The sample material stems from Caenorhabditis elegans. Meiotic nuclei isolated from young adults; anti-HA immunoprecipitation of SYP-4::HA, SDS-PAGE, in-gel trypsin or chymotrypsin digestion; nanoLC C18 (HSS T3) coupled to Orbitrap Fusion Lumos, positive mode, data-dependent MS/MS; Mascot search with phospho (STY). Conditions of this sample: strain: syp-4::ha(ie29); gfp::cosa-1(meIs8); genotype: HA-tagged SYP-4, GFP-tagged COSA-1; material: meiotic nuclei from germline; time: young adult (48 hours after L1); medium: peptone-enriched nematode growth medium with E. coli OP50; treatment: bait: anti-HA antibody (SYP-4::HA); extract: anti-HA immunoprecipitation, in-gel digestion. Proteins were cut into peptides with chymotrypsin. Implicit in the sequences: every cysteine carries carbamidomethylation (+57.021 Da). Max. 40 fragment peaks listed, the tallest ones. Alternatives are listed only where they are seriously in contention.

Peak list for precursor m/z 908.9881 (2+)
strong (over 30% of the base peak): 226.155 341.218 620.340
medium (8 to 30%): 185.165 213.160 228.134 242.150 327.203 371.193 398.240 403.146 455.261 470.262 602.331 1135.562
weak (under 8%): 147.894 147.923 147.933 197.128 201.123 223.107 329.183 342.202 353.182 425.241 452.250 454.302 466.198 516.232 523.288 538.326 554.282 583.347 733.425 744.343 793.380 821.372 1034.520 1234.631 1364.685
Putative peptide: IVQLEVTGDEIPKTAGF (0.99)
Mods: none
Monoisotopic mass: 1815.9618 Da
Share of listed intensity explained: 83%
Backbone bonds with an ion: 10 of 16
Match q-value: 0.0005
Source protein: WD_REPEATS_REGION domain-containing protein (CELE_K05C4.5, Q9XUU8)
Order taken from the database: I1-V2, G8-E10, K13-A15, G16-F17
Explained peaks: 223.107: y2+, 523.288: y5+, 620.340: y6+, 733.425: y7+, 1034.520: y10+, 1135.562: y11+, 1234.631: y12+, 213.160: b2+, 341.218: b3+, 454.302: b4+, 583.347: b5+, 602.331: y6-H2O+, 185.165: a2+, 201.123: internal-VT, 226.155: internal-PK, 228.134: internal-VQ, 242.150: internal-QL, 327.203: internal-PKT, 342.202: internal-LEV, 353.182: internal-QLE-H2O, 371.193: internal-QLE, 398.240: internal-PKTA, 403.146: internal-TGDE, 455.261: internal-PKTAG, 470.262: internal-VQLE